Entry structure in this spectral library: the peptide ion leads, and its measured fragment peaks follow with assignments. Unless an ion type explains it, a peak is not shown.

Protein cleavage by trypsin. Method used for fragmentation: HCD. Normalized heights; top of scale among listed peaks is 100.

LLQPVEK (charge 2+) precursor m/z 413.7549
moz:472.276, abundance:100, label:y4 / moz:583.309, abundance:94, label:y5-NH3 / moz:199.180, abundance:88, label:a2 /
moz:582.324, abundance:62, label:y5-H2O / moz:147.113, abundance:33, label:y1 / moz:276.155, abundance:33, label:y2 /
moz:258.144, abundance:31, label:y2-H2O / moz:713.420, abundance:26, label:y6 / moz:227.175, abundance:21, label:b2 /
moz:197.128, abundance:21, label:int(PV) / moz:326.170, abundance:18, label:int(PVE) / moz:375.223, abundance:15, label:y3 /
moz:242.149, abundance:14, label:int(LQ) / moz:600.334, abundance:13, label:y5 / moz:169.134, abundance:12, label:int(PV-CO) /
moz:226.118, abundance:11, label:int(QP) / moz:291.666, abundance:10, label:y5-H2O 2+ / moz:325.186, abundance:7, label:int(QPV) /
moz:229.118, abundance:6, label:int(VE) / moz:308.161, abundance:6, label:int(PVE-H2O) / moz:339.202, abundance:5, label:int(LQP)
Confidence: 0.99

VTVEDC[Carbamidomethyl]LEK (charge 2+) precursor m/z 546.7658
moz:892.407, abundance:100, label:y7 / moz:173.128, abundance:84, label:a2 / moz:793.337, abundance:77, label:y6 /
moz:201.123, abundance:62, label:b2 / moz:993.453, abundance:49, label:y8 / moz:664.296, abundance:38, label:y5 /
moz:549.270, abundance:24, label:y4 / moz:183.113, abundance:23, label:b2-H2O / moz:276.155, abundance:14, label:y2 /
moz:387.096, abundance:12, label:int(EDC[Carbamidomethyl]-H2O) / moz:282.181, abundance:11, label:b3-H2O / moz:405.109, abundance:10, label:int(EDC[Carbamidomethyl]) /
moz:775.334, abundance:10, label:y6-H2O / moz:147.112, abundance:9, label:y1 / moz:389.240, abundance:9, label:y3 /
moz:258.145, abundance:8, label:y2-H2O / moz:504.177, abundance:7, label:int(VEDC[Carbamidomethyl]) / moz:276.066, abundance:4, label:int(DC[Carbamidomethyl]) /
moz:403.164, abundance:4, label:int(C[Carbamidomethyl]LE) / moz:229.118, abundance:4, label:int(VE) / moz:447.207, abundance:4, label:y7 2+ 13C /
moz:446.704, abundance:4, label:y7 2+ / moz:518.190, abundance:4, label:int(EDC[Carbamidomethyl]L) / moz:344.145, abundance:4, label:int(VED) /
moz:874.388, abundance:3, label:y7-H2O
Confidence: 0.99

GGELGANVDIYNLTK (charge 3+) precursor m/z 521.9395
moz:638.349, abundance:100, label:y5 / moz:866.464, abundance:80, label:y7 / moz:244.092, abundance:78, label:b3 /
moz:751.433, abundance:51, label:y6 / moz:248.160, abundance:45, label:y2 / moz:475.288, abundance:34, label:y4 /
moz:147.112, abundance:26, label:y1 / moz:391.196, abundance:23, label:int(IYN) / moz:361.245, abundance:22, label:y3 /
moz:506.226, abundance:21, label:int(DIYN) / moz:311.170, abundance:11, label:y5-NH3 2+ / moz:582.255, abundance:11, label:b7-NH3 /
moz:357.176, abundance:9, label:b4 / moz:329.183, abundance:9, label:a4 / moz:458.260, abundance:9, label:y4-NH3 /
moz:216.098, abundance:9, label:a3 / moz:342.177, abundance:8, label:int(GANV) / moz:813.377, abundance:8, label:b9 /
moz:485.238, abundance:8, label:b6 / moz:599.281, abundance:7, label:b7 / moz:356.194, abundance:6, label:int(LGAN)
Confidence: 0.99